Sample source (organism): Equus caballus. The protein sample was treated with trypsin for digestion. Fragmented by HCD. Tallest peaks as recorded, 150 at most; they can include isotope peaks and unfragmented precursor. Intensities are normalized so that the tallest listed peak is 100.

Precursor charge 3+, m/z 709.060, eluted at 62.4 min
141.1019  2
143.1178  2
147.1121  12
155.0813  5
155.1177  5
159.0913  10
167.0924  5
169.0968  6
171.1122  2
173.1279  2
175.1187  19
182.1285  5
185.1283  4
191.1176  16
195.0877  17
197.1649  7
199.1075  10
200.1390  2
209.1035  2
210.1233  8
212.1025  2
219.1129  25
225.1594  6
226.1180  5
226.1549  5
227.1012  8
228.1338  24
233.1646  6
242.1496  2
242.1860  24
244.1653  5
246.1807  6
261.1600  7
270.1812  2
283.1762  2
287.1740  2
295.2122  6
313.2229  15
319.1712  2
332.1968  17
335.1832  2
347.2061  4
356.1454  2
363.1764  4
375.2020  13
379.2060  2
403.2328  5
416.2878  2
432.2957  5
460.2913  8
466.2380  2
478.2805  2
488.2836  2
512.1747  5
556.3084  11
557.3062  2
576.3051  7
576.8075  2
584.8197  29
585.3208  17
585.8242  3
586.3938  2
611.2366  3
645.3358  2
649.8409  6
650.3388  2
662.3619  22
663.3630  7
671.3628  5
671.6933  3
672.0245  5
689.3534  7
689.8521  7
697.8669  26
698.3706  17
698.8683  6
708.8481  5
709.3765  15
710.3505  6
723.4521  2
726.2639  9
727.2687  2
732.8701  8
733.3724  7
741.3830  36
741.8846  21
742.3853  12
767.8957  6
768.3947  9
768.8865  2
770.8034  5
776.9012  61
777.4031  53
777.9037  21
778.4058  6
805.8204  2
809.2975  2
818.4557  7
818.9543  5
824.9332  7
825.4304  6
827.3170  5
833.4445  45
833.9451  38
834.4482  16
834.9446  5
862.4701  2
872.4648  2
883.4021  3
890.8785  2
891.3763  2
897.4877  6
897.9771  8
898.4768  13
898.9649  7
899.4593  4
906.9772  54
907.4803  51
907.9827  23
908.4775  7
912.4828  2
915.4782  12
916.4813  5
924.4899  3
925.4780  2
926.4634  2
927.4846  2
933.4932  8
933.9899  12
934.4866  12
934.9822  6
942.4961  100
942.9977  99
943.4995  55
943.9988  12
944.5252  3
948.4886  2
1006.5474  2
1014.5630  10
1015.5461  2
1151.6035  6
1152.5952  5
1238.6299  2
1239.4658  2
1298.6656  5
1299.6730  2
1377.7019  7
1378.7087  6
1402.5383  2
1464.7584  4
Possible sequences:
1. LKAFLASPEHVNRPVFGSR	99%
Molecular formula: C97H153N29O25
Backbone bonds with an ion: 13 of 18
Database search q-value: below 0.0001
Precursor neutral mass: 2124.158 Da
Residues whose order the peaks leave open: P8-E9, H10-N12, P14-V15, G17-S18
Peak identities:
942.4961 y17 2+
942.9977 y17 2+ M+1
776.9012 y14 2+
943.4995 y17 2+ M+2
906.9772 y16 2+
777.4031 y14 2+ M+1
907.4803 y16 2+ M+1
833.4445 y15 2+
833.9451 y15 2+ M+1
741.3830 y13 2+
584.8197 y10 2+
697.8669 y12 2+
219.1129 AF internal
242.1860 b2
907.9827 y16 2+ M+2
662.3619 y6
777.9037 y14 2+ M+2
741.8846 y13 2+ M+1
175.1187 y1
332.1968 AFL internal
698.3706 y12 2+ M+1
585.3208 y10 2+ M+1
191.1176 AF-CO internal
834.4482 y15 2+ M+2
313.2229 b3
898.4768 y16-H2O 2+ M+1
943.9988 y17 2+ M+3
742.3853 y13 2+ M+2
933.9899 y17-NH3 2+
915.4782 y8-NH3
934.4866 y17-NH3 2+ M+1
199.1075 PE-CO internal
768.3947 y14-NH3 2+
732.8701 y13-NH3 2+
460.2913 b4
933.4932 y17-H2O 2+
897.9771 y16-H2O 2+
227.1012 PE internal
576.3051 y10-NH3 2+
261.1600 FL internal
1377.7019 y12-NH3
818.4557 y7
689.8521 y12-NH3 2+ M+1
733.3724 PEHVNR internal
663.3630 y6 M+1
908.4775 y16 2+ M+3
824.9332 y15-NH3 2+
689.3534 y12-NH3 2+
233.1646 FL-CO internal
1151.6035 y10-NH3
825.4304 y15-NH3 2+ M+1
934.9822 y17-NH3 2+ M+2
1378.7087 y12-NH3 M+1
767.8957 y14-H2O 2+
778.4058 y14 2+ M+3
698.8683 y12 2+ M+2
295.2122 b3-H2O
225.1594 b2-NH3
916.4813 y8-NH3 M+1
671.3628 y18 3+
403.2328 AFLA internal
834.9446 y15 2+ M+3
432.2957 a4
672.0245 y18 3+ M+2
185.1283 LA internal
347.2061 KAF internal
671.6933 y18 3+ M+1
585.8242 y10 2+ M+2
319.1712 y3
645.3358 y6-NH3
576.8075 y10-NH3 2+ M+1
466.2380 y4
200.1390 KA internal
1006.5474 y18 2+